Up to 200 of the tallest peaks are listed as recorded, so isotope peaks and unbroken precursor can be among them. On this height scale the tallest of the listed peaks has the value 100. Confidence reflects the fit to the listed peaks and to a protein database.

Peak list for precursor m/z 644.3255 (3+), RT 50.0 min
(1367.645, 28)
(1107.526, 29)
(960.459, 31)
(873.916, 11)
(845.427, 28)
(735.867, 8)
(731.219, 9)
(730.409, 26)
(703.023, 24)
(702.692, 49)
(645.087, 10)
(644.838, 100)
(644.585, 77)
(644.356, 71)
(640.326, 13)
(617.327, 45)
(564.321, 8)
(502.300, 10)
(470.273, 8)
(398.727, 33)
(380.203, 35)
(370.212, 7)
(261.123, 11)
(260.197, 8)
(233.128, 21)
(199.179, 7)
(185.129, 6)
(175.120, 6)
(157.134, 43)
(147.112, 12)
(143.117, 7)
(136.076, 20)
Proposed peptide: ALK[GG]HPYFDDLDNQIK (confidence 99%)
Mods: a diglycine remnant of ubiquitin on K3
Molecular formula: C87H131N23O27
Monoisotopic mass: 1929.9585 Da
Mass error: -2.0 ppm
Termini: one end was not made by the enzyme
Residues whose order the peaks leave open: A1-L2, K3-H4, P5-Y6, N12-Q13
Matched peaks:
147.112	y(1)
260.197	y(2)
502.300	y(4)
617.327	y(5)
730.409	y(6)
845.427	y(7)
960.459	y(8)
1107.526	y(9)
1367.645	y(11)
873.916	y(13)^2+
185.129	b(2)
564.321	b(4)
157.134	a(2)
233.128	PY-CO internal
261.123	PY internal
380.203	K[GG]H internal
136.076	Imm-Y

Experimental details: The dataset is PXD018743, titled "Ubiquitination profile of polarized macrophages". The material is from Mus musculus. Sample details: material: macrophages; treatment: vehicle (PBS); extract: K-ε-GG ubiquitin remnant peptide enrichment. Protein digestion was performed with trypsin. MS/MS on Q Exactive, fragmentation by HCD.